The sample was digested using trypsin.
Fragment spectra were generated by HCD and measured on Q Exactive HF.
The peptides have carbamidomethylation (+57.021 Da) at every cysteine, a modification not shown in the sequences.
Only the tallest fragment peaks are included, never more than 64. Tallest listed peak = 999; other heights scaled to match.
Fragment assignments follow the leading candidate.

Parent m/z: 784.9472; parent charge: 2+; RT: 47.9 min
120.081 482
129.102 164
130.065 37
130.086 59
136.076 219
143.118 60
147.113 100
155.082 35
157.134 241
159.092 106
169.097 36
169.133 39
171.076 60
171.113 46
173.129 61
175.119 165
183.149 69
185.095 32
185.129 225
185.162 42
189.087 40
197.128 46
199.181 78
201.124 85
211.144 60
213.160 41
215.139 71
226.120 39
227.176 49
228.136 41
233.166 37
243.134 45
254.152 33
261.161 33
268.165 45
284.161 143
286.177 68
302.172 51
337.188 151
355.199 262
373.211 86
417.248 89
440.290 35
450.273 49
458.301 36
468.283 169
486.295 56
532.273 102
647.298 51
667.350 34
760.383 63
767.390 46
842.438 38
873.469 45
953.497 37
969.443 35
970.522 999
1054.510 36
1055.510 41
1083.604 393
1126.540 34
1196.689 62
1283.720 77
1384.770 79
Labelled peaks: [(175.119, "y1 +R"), (417.248, "y3 +LE"), (532.273, "y4 +D"), (647.298, "y5 +D"), (760.383, "y6 +L"), (873.469, "y7 +I"), (970.522, "y8 +P"), (1083.604, "y9 +L"), (1196.689, "y10 +I"), (1283.720, "y11 +S"), (1384.770, "y12 +T"), (185.129, "b2 +AI"), (286.177, "b3 +T"), (373.211, "b4 +S"), (486.295, "b5 +I"), (953.497, "y8-NH3"), (268.165, "b3-H2O"), (355.199, "b4-H2O"), (468.283, "b5-H2O"), (157.134, "a2"), (458.301, "a5"), (171.076, "int. TS-H2O"), (173.129, "int. SI-CO"), (183.149, "int. LP-CO"), (189.087, "int. TS"), (197.128, "int. IT-H2O"), (199.181, "int. IL-CO"), (201.124, "int. SI"), (211.144, "int. LP"), (215.139, "int. IT"), (227.176, "int. IL"), (243.134, "int. LE"), (284.161, "int. ITS-H2O"), (302.172, "int. ITS")]
Proposed peptide: AITSILPILDDLER
Match probability: 0.99
Precursor error: -1.4 ppm | Explained intensity: 66% | Bonds covered: 11 of 13